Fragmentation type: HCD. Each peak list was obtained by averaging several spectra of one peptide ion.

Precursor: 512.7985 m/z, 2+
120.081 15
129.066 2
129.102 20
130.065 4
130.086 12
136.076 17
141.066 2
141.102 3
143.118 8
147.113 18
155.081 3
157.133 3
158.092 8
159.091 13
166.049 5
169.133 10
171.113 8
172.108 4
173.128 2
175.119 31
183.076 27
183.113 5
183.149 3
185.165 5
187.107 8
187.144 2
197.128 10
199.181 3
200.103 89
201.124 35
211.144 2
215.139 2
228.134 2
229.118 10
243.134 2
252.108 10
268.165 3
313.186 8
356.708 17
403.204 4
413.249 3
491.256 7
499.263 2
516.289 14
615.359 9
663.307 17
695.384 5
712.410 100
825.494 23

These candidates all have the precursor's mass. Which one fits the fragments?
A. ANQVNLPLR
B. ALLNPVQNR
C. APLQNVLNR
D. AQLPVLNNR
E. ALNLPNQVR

AQLPVLNNR, listed as D.

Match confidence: near certain, 99%
Assignments:
158.092: y(1)-NH3
169.133: int. PV-CO
172.108: a(2)
175.119: y(1)
183.076: b(2)-NH3
183.149: int. LP-CO
197.128: int. PV
200.103: b(2)
211.144: int. LP
228.134: int. LN
313.186: b(3)
356.708: y(6)++
403.204: y(3)
413.249: y(7)++
499.263: y(4)-NH3
516.289: y(4)
615.359: y(5)
695.384: y(6)-NH3
712.410: y(6)
825.494: y(7)